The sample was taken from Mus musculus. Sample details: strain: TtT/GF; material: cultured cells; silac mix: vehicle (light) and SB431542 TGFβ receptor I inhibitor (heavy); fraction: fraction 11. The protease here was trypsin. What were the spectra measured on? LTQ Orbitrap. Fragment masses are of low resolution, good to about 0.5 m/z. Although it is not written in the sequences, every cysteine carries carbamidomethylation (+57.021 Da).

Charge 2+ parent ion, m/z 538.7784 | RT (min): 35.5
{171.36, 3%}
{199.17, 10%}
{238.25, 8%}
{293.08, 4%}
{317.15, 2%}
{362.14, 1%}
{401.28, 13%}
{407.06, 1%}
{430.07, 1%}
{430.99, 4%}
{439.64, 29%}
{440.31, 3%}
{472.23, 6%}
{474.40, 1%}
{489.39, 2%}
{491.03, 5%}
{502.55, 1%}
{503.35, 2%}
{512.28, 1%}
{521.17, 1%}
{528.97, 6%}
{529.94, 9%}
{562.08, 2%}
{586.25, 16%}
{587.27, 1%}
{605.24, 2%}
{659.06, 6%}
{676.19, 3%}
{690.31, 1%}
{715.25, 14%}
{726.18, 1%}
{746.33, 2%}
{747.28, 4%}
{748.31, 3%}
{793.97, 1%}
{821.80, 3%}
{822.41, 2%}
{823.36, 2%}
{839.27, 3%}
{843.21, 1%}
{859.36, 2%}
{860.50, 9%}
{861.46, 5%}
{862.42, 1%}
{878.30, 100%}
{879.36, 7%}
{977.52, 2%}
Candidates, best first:
- VVYENAYGR[Label:13C(6)] [99%]
Elemental formula: C42[13C]6H71N13O15
Bonds covered: 7 of 8
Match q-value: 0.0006
Protein: Thioredoxin reductase 1, cytoplasmic (Txnrd1, Q9JMH6)
Location: 239-247
Taxon: Mus musculus
Stretches of unproven order: G8-R9
Fragment assignments: 199.17 is b2; 238.25 is y2; 401.28 is y3; 439.64 is y7^2+; 472.23 is y4; 489.39 is y8^2+; 491.03 is b4; 529.94 is p-H2O^2+; 586.25 is y5; 676.19 is b6; 715.25 is y6; 822.41 is b7-NH3; 839.27 is b7; 860.50 is y7-H2O; 878.30 is y7